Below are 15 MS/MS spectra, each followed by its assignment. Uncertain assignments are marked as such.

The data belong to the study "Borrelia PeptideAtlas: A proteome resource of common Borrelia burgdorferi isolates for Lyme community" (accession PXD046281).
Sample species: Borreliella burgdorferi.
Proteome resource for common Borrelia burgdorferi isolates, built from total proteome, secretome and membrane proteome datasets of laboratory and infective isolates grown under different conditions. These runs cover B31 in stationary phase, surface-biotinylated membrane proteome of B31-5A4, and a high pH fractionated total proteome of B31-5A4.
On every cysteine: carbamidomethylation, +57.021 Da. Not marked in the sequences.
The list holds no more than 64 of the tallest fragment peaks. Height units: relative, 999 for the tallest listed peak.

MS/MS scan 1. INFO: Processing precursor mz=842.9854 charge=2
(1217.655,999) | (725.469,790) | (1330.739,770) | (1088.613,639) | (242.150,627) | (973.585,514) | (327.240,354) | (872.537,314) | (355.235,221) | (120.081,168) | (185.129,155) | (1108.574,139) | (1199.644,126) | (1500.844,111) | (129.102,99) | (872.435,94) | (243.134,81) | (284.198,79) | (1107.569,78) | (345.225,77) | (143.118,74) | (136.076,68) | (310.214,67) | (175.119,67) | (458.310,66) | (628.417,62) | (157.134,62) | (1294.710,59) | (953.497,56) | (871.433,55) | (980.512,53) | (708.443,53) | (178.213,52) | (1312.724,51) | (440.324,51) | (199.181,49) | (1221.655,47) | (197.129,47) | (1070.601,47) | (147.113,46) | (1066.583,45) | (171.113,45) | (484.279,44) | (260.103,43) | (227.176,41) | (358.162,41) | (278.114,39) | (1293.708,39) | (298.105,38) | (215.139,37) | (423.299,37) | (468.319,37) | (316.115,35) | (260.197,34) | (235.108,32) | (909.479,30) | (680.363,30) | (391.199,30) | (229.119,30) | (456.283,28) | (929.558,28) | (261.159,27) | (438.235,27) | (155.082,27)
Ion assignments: nothing assigned
Possible sequences: no reliable match

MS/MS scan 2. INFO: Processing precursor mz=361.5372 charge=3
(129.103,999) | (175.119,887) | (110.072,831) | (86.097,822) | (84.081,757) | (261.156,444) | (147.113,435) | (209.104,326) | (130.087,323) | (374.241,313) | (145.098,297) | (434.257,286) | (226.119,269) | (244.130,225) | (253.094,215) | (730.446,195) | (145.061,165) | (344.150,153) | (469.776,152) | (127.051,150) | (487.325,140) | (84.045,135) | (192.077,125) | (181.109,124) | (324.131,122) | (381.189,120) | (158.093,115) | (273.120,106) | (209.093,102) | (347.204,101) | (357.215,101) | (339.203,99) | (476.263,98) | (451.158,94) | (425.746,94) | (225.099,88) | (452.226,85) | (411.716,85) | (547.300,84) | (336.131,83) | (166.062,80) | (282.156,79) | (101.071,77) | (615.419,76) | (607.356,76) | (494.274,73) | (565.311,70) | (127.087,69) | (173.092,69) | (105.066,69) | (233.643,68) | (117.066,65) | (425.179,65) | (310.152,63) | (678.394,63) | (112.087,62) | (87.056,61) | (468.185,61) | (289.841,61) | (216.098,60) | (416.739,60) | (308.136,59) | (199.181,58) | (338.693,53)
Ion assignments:
y1-H2O: 129.103
immonium H: 110.072
immonium L/I: 86.097
immonium K-NH3: 84.081
y2: 261.156
y1: 147.113
y1-NH3: 130.087
y3: 374.241
y7^2: 434.257
y2-NH3: 244.130
y6: 730.446
y8^2: 469.776
y4: 487.325
int(AHD): 324.131
int(HDK): 381.189
y3-NH3: 357.215
y7-NH3^2: 425.746
int(AHDK): 452.226
y5: 615.419
int(HDKL): 494.274
immonium N: 87.056
y7^3: 289.841
Possible sequences: {"(+42.01)-TAHDKLLNK via the M+1 peak": 0.90}

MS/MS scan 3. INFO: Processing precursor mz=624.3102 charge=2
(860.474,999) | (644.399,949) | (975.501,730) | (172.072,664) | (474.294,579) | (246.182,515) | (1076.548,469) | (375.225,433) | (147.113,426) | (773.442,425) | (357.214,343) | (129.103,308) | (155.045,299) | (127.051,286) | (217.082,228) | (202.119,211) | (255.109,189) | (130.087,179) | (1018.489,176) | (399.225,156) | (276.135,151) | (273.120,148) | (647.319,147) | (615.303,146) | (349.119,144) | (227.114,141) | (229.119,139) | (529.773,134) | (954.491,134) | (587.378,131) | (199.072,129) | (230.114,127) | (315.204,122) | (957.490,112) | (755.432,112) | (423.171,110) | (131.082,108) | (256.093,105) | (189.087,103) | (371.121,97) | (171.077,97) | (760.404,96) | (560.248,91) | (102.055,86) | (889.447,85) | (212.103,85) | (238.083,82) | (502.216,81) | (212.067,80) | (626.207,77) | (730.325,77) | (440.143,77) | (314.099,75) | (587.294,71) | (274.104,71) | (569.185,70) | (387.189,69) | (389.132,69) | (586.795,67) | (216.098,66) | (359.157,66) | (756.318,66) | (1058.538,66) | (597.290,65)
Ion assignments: nothing assigned
Possible sequences: none found

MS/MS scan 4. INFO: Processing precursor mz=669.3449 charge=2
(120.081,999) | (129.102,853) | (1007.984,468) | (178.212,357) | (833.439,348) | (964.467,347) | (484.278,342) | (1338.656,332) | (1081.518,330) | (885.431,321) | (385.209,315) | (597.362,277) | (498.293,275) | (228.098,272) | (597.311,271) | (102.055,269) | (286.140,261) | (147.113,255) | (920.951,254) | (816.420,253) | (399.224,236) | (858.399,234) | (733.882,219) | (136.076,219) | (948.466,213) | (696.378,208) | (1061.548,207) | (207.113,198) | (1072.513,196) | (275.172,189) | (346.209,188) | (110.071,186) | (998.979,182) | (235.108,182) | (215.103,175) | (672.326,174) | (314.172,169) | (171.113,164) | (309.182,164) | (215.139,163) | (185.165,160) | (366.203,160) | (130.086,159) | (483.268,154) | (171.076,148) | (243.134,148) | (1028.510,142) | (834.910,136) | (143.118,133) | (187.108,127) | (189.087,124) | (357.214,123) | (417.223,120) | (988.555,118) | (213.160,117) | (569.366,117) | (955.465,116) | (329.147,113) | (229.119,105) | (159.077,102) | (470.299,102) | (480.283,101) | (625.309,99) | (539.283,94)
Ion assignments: nothing assigned
Possible sequences: none found

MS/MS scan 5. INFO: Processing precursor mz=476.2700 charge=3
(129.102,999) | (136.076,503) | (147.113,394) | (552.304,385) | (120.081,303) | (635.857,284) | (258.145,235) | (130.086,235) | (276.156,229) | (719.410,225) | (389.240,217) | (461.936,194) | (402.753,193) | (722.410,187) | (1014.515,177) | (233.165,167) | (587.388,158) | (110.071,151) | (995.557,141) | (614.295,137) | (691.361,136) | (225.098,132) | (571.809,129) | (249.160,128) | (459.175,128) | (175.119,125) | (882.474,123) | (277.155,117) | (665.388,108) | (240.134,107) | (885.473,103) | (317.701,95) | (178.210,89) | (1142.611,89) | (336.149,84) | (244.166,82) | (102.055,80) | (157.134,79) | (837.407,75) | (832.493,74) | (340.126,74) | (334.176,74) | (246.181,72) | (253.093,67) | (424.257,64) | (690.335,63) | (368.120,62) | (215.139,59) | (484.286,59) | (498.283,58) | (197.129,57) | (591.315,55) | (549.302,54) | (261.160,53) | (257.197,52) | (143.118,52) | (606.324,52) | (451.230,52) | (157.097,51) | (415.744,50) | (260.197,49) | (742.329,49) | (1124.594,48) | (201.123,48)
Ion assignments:
y1-H2O: 129.102
immonium Y: 136.076
y1: 147.113
y4: 552.304
y10^2: 635.857
y2-H2O: 258.145
y1-NH3: 130.086
y2: 276.156
y3: 389.240
y6: 722.410
y8: 1014.515
y9^2: 571.809
y5: 665.388
y7: 885.473
y9: 1142.611
immonium E: 102.055
int(YGL): 334.176
int(KKEY): 549.302
y9-H2O: 1124.594
Possible sequences: {"(+42.01)-IKKEYGLYIEK via the M+1 peak": 0.90}

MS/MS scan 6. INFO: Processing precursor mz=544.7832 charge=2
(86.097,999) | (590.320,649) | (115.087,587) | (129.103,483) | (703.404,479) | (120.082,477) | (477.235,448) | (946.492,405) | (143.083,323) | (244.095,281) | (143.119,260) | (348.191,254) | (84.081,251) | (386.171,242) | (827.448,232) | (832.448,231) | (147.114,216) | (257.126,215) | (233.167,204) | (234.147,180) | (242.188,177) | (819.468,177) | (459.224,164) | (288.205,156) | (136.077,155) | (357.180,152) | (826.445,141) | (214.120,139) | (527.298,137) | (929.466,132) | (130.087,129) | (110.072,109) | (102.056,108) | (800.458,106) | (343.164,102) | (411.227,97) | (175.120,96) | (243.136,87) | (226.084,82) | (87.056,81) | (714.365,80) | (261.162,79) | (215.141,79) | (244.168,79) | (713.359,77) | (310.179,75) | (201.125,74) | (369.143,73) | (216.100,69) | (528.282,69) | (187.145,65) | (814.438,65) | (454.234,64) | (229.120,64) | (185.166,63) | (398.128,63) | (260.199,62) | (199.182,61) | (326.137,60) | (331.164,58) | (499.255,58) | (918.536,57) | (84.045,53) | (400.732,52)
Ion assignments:
immonium L/I: 86.097
y5: 590.320
y1-H2O: 129.103
y6: 703.404
y4: 477.235
y8: 946.492
y3: 348.191
immonium K-NH3: 84.081
y7: 832.448
y1: 147.114
y2: 234.147
y4-H2O: 459.224
a3: 357.180
y8-NH3: 929.466
y1-NH3: 130.087
immonium E: 102.056
immonium N: 87.056
y7-H2O: 814.438
y3-NH3: 331.164
immonium E-H2O: 84.045
Possible sequences: {"(+42.01)-VNELIENSK via the M+1 peak": 0.55, "(+42.01)-VN(+0.98)ELIENSK": 0.30}

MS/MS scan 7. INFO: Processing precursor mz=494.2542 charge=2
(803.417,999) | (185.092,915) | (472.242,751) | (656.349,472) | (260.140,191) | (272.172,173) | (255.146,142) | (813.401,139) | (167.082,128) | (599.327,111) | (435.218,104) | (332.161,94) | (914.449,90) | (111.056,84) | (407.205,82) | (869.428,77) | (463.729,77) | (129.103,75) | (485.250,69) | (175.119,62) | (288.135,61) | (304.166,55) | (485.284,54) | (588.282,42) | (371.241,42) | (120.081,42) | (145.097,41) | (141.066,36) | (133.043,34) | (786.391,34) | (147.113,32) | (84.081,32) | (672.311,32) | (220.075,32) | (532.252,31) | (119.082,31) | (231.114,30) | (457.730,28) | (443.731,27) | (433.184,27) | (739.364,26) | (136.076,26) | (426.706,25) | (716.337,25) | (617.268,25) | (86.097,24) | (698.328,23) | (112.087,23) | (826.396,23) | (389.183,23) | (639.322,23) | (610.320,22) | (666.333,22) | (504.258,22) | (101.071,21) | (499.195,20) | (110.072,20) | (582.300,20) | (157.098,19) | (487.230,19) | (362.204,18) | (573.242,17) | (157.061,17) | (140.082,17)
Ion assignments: nothing assigned
Possible sequences: no peptide assigned

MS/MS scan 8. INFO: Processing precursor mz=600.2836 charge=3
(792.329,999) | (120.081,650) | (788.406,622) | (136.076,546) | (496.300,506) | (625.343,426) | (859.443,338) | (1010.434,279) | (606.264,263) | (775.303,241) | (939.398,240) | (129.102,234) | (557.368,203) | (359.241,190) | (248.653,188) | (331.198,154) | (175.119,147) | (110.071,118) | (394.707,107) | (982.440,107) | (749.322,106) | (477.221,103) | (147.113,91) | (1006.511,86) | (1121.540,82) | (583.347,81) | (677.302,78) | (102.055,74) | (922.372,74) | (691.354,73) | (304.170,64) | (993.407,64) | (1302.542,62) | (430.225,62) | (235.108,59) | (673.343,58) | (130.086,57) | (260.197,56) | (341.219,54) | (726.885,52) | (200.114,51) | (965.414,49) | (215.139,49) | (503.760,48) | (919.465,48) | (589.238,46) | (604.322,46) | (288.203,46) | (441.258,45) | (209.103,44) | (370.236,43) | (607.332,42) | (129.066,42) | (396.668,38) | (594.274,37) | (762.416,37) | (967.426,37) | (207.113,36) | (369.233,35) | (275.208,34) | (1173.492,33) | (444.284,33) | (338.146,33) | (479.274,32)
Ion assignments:
b6: 792.329
immonium F: 120.081
y6: 788.406
immonium Y: 136.076
y4: 496.300
y5: 625.343
y7: 859.443
b8: 1010.434
b7: 939.398
y3: 359.241
y4^2: 248.653
y1: 175.119
immonium H: 110.071
y6^2: 394.707
a8: 982.440
y8: 1006.511
y9: 1121.540
immonium E: 102.055
b7-NH3: 922.372
y5-H2O^2: 304.170
b8-NH3: 993.407
b10: 1302.542
y7^2: 430.225
int(AY): 235.108
y8^2: 503.760
y2: 288.203
int(HA): 209.103
y5-H2O: 607.332
b6^2: 396.668
precursor-NH3^3: 594.274
int(AY-CO): 207.113
b9: 1173.492
int(EHA): 338.146
y4-NH3: 479.274
Possible sequences: {"(+42.01)-RYN(+0.98)EADFAYEHALR via the M+1 peak": 0.90}

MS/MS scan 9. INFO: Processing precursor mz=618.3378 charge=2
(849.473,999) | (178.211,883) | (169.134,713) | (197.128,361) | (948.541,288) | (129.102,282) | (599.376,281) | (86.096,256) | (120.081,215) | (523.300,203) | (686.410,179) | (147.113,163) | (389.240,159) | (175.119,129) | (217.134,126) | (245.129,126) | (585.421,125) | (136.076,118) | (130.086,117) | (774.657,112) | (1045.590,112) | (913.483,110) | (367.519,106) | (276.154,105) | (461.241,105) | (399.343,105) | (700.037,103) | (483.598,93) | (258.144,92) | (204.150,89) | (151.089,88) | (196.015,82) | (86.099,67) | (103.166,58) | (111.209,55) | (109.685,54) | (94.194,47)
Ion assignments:
y7: 849.473
int(PV-CO): 169.134
int(PV): 197.128
y8: 948.541
y1-H2O: 129.102
y5: 599.376
immonium L/I: 86.096
immonium F: 120.081
y9^2: 523.300
y6: 686.410
y1: 147.113
y3: 389.240
immonium Y: 136.076
y1-NH3: 130.086
y9: 1045.590
y2: 276.154
int(YSPI): 461.241
y2-H2O: 258.144
Possible sequences: {"(+42.01)-FPVYSPIIEK via the M+1 peak": 0.90}

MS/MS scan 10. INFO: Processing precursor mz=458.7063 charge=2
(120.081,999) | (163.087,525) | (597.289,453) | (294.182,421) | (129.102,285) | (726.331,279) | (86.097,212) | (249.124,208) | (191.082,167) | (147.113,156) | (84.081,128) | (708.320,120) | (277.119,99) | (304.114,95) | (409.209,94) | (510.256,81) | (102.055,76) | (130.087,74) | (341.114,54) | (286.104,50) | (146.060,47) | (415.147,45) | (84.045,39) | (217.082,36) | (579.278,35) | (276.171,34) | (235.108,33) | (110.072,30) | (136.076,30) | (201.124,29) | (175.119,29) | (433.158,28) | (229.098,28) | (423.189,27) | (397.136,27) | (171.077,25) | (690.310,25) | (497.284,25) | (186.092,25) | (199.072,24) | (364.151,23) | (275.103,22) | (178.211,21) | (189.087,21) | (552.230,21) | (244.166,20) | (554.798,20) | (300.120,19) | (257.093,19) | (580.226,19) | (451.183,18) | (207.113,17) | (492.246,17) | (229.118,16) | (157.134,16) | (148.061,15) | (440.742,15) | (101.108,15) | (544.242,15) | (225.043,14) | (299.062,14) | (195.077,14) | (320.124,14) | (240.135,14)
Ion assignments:
immonium F: 120.081
y5: 597.289
y2: 294.182
y1-H2O: 129.102
y6: 726.331
y1: 147.113
immonium K-NH3: 84.081
y6-H2O: 708.320
int(STD): 304.114
y3: 409.209
y4: 510.256
immonium E: 102.055
y1-NH3: 130.087
int(STD-H2O): 286.104
immonium E-H2O: 84.045
int(ES): 217.082
y5-H2O: 579.278
y2-H2O: 276.171
int(ESTD): 433.158
int(ST-H2O): 171.077
int(ES-H2O): 199.072
int(TDF): 364.151
int(ST): 189.087
int(STDF): 451.183
y4-H2O: 492.246
immonium K: 101.108
Possible sequences: {"(+42.01)-FESTDFK via the M+1 peak": 0.90}

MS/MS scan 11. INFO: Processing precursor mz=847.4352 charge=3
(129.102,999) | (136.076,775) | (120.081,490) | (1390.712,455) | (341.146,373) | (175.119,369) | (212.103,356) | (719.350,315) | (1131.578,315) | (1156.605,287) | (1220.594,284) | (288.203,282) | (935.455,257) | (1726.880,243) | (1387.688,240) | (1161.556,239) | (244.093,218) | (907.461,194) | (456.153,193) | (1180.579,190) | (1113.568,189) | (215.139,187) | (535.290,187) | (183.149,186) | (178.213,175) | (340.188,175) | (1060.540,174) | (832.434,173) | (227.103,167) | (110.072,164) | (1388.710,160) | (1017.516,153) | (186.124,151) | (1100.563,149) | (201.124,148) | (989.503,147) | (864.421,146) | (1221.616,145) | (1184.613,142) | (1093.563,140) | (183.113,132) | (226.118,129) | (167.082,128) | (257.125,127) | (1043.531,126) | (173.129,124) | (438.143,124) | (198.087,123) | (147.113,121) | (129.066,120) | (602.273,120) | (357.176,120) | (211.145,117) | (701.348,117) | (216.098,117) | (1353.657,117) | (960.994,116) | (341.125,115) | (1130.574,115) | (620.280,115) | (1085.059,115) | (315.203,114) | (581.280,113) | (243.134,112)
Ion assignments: nothing assigned
Possible sequences: not identified

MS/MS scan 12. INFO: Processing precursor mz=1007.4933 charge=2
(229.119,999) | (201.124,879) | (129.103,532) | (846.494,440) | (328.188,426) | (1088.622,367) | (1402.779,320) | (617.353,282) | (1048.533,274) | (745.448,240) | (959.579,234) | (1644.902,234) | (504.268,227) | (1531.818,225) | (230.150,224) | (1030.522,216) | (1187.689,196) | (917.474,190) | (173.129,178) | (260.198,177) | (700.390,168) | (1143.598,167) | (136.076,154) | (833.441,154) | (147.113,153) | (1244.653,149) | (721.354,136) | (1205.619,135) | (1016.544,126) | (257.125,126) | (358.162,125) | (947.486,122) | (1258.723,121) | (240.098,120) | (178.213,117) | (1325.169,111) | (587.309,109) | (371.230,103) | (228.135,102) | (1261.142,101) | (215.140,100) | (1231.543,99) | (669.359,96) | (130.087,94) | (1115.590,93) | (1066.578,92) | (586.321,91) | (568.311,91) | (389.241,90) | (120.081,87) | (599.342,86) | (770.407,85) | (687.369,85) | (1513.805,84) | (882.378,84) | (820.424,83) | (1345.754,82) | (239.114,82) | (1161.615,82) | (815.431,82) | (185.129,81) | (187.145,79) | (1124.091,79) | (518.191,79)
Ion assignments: nothing assigned
Possible sequences: unknown

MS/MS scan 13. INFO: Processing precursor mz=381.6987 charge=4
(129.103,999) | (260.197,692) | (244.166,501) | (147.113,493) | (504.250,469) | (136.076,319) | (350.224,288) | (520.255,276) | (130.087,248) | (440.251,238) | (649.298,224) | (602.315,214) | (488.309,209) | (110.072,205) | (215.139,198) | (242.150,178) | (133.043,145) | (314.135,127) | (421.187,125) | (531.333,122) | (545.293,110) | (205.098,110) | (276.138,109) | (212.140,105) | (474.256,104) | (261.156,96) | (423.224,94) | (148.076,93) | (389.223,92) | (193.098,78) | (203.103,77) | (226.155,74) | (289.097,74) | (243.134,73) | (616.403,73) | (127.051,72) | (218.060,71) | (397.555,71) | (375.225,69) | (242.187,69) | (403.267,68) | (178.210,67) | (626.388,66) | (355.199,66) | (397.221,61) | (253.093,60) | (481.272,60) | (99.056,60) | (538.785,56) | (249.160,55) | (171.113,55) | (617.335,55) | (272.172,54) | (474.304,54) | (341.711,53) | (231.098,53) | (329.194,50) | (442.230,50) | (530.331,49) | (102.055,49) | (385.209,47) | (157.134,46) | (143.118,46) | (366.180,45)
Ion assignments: nothing assigned
Possible sequences: unidentified

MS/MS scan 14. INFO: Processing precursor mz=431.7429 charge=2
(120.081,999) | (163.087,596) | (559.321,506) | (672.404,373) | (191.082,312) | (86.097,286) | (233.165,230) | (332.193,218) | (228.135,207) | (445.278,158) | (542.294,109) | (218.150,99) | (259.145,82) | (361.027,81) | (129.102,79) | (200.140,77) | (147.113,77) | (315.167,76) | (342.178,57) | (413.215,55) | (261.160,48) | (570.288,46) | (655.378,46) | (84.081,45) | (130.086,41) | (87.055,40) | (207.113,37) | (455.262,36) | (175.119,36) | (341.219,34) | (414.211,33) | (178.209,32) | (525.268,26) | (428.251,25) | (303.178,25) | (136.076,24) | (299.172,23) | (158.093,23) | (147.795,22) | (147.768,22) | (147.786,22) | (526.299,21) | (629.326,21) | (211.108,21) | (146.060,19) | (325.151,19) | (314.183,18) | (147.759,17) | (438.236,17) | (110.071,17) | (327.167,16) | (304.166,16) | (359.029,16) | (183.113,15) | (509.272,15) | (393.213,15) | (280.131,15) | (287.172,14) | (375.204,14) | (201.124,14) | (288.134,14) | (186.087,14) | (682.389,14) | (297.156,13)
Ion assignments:
immonium F: 120.081
y5: 559.321
y6: 672.404
immonium L/I: 86.097
y3: 332.193
int(LN): 228.135
y4: 445.278
y5-NH3: 542.294
y2: 218.150
y1-H2O: 129.102
y2-H2O: 200.140
y1: 147.113
y3-NH3: 315.167
int(NLN): 342.178
int(NLNA): 413.215
y6-NH3: 655.378
immonium K-NH3: 84.081
y1-NH3: 130.086
immonium N: 87.055
int(LNLN): 455.262
int(LNL): 341.219
int(NLNA) iso1: 414.211
y4-NH3: 428.251
int(LNA): 299.172
int(NA-CO): 158.093
y3-H2O: 314.183
y2-NH3: 201.124
int(NA): 186.087
Possible sequences: {"(+42.01)-FLNLNAK via the M+1 peak": 0.90}

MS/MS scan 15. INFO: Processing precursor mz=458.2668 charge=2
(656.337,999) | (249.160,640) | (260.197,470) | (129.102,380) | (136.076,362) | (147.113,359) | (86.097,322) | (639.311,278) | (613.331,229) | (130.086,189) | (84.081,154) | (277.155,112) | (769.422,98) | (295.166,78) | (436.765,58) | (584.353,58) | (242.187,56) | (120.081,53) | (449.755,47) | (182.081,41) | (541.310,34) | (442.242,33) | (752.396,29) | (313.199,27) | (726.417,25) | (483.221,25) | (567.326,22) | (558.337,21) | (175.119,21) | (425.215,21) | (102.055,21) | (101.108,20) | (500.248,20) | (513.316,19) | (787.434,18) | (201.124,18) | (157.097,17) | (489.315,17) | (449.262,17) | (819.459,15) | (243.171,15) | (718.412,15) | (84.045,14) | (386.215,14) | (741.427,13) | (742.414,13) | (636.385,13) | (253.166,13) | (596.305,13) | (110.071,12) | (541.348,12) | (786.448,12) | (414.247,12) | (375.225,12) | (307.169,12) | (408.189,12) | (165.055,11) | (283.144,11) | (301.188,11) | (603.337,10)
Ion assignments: nothing assigned
Possible sequences: unidentified